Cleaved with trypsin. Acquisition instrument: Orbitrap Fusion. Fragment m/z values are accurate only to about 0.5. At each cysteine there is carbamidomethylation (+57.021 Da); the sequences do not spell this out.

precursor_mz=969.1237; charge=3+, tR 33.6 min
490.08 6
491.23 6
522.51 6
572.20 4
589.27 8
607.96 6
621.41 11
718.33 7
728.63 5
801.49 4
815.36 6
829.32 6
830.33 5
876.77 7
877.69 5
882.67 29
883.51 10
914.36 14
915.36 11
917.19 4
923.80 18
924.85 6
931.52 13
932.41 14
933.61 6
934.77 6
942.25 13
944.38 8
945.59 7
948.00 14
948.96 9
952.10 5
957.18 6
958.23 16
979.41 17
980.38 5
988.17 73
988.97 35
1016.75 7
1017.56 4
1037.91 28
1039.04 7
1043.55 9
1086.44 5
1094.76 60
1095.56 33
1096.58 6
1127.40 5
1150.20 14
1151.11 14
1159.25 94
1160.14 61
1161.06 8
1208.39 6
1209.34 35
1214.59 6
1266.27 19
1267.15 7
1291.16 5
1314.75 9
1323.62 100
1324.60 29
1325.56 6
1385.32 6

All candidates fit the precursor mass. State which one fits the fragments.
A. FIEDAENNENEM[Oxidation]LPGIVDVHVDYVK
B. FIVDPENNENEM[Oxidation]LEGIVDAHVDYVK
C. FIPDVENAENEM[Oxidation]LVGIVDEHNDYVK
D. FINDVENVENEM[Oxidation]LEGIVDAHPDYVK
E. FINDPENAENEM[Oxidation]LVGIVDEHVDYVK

Candidate D. Matched b and y ions stand at 2 for A, 5 for B, 3 for C, 18 for D and 6 for E.

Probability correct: 0.99
Fragment annotation: 1159.25 is y20^2 | 988.17 is y17^2 | 1094.76 is y19^2 | 882.67 is y23^3 | 1037.91 is y18^2 | 1266.27 is y22^2 | 923.80 is y16^2 | 979.41 is y17-NH3^2 or y17-H2O^2 | 932.41 is b16^2 | 1150.20 is y20-H2O^2 | 931.52 is b8 | 621.41 is y5 | 1043.55 is y9 | 944.38 is y8 | 589.27 is b5 | 718.33 is b6 | 490.08 is b4 | 829.32 is y7 | 815.36 is b7-NH3 | 728.63 is y13^2